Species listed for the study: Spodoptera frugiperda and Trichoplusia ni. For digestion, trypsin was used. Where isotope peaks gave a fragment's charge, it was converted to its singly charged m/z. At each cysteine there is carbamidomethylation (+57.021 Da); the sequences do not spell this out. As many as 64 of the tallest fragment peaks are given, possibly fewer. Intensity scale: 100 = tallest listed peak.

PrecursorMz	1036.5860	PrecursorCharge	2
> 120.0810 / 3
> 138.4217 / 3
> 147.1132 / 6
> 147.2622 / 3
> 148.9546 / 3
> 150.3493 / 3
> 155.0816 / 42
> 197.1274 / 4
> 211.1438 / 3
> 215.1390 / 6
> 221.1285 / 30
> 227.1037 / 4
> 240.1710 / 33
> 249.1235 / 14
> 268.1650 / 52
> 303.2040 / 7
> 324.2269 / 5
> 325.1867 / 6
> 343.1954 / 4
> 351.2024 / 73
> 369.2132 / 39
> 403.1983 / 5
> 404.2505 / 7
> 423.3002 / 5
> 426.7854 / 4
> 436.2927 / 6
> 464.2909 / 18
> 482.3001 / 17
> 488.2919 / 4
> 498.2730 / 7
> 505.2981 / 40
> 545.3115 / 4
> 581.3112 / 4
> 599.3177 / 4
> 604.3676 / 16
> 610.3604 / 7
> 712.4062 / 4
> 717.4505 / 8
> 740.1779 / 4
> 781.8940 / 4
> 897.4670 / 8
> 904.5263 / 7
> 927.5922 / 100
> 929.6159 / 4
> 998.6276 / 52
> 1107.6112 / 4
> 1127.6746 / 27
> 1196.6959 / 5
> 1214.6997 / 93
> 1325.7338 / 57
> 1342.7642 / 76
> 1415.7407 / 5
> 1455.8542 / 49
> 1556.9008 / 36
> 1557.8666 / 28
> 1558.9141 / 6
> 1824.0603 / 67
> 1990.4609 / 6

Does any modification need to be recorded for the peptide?
Modifications to report: none.

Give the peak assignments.
147.1132 is y(1) +K; 303.2040 is y(3) +GV; 404.2505 is y(4) +T; 505.2981 is y(5) +T; 604.3676 is y(6) +V; 717.4505 is y(7) +L; 927.5922 is y(9) +PL; 998.6276 is y(10) +A; 1127.6746 is y(11) +E; 1214.6997 is y(12) +S; 1342.7642 is y(13) +Q; 1455.8542 is y(14) +I; 1556.9008 is y(15) +T; 1824.0603 is y(18) +PGI; 249.1235 is b(2) +TF; 403.1983 is b(4) +PG; 1196.6959 is y(12)-18; 1325.7338 is y(13)-17; 498.2730 is b(5)-18; 599.3177 is b(6)-18; 712.4062 is b(7)-18; 221.1285 is a(2); 155.0816 is internal PG; 197.1274 is internal IT-18; 211.1438 is internal PL; 215.1390 is internal IT; 268.1650 is internal PGI; 324.2269 is internal PLL; 369.2132 is internal PGIT; 423.3002 is internal PLLV; 482.3001 is internal PGITI; 610.3604 is internal PGITIQ; 120.0810 is imm(F)

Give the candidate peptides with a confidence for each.
TFPGITIQSEAPLLVTTGVK (prob. 0.99)

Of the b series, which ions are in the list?
b2 and b4.